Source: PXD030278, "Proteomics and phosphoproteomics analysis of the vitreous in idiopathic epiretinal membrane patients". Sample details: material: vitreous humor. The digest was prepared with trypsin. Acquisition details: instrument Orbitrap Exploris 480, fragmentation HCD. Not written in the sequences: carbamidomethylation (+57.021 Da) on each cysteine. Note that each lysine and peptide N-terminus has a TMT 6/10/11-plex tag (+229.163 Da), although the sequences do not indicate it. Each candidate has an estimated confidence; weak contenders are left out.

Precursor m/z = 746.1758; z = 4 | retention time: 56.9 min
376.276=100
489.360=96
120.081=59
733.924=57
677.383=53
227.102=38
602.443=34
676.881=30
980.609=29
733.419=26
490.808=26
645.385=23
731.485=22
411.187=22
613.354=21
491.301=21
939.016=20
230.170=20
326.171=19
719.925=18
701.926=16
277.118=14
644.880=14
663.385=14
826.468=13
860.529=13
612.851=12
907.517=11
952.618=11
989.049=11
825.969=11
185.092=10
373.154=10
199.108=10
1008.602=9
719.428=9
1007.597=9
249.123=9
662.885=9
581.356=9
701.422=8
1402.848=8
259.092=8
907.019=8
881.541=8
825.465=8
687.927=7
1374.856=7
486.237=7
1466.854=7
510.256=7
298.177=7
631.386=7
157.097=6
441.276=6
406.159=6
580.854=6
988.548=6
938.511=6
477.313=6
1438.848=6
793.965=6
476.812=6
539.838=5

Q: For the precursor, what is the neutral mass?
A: 2980.674 Da, which is the difference m/z − 1.00728 multiplied by 4.

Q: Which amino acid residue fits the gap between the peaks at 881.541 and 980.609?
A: A residue mass of 99.068, that of valine (V), matches the observed gap of 99.068.

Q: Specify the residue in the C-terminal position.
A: Lysine [K].

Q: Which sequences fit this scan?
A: DRIPGIVPM[+15.9949]QIPSPEVFEELIK
Conf.: very high

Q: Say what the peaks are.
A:
- 120.081: imm F
- 157.097: internal-PS-CO
- 185.092: internal-PS
- 199.108: internal-PE-CO
- 227.102: internal-PE
- 230.170: intact tag
- 249.123: internal-FE-CO
- 259.092: internal-EE
- 277.118: internal-FE
- 298.177: internal-IPS
- 326.171: internal-PEV
- 373.154: internal-PM[+15.9949]Q
- 376.276: y1+
- 406.159: internal-FEE
- 411.187: internal-PSPE
- 441.276: b6++
- 486.237: internal-PM[+15.9949]QI
- 489.360: y2+
- 490.808: b7++
- 510.256: internal-PSPEV
- 602.443: y3+
- 612.851: b9++
- 676.881: b10++
- 731.485: y4+
- 733.419: b11++
- 825.465: b13++
- 825.969: b13++ 13C
- 826.468: b13++ 13C2
- 860.529: y5+
- 881.541: b6+
- 938.511: b15++
- 952.618: a7+
- 980.609: b7+
- 1007.597: y6+
- 1008.602: y6+ 13C

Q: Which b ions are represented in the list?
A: b6, b7, b9, b10, b11, b13 and b15.

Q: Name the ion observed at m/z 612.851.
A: That's b9++ at m/z 612.851, in other words the first 9 residues (DRIPGIVPM), charge 2+.